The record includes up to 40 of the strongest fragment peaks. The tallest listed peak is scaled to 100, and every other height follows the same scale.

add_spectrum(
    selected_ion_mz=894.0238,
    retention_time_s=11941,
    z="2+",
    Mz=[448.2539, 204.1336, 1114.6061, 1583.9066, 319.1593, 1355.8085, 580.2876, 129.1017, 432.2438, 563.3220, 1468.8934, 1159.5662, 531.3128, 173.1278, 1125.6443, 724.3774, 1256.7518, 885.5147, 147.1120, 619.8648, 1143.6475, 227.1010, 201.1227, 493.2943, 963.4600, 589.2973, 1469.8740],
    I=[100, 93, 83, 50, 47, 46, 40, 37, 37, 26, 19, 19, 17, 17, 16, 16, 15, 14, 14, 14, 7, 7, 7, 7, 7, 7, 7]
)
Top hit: RVPLSGVYLASIVIDGK - 90%
Error: -1.2 ppm; Organism: Pseudomonas putida; Neutral mass: 1786.033 Da
Peak labels: y2 at 204.13; b15 at 1583.91; y3 at 319.16; b13 at 1355.81; y1-18 at 129.10; y4 at 432.24; b11-18^2 at 563.32; b14 at 1468.89; y5 at 531.31; internal-LS-28 at 173.13; b11-18 at 1125.64; parent-17^2 at 885.51; y1 at 147.11; b12-18^2 at 619.86; b11 at 1143.65; internal-LS at 201.12; b9^2 at 493.29

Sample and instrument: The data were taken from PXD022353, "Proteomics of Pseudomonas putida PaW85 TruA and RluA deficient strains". Origin (species): Pseudomonas putida KT2440. Sample details: strain: PaW85 (KT2440 isogenic); material: whole cells; genotype: rluA deletion; medium: M9 glucose + casamino acids; time: mid-log phase. The protein sample was treated with trypsin for digestion. Recorded on LTQ Orbitrap XL.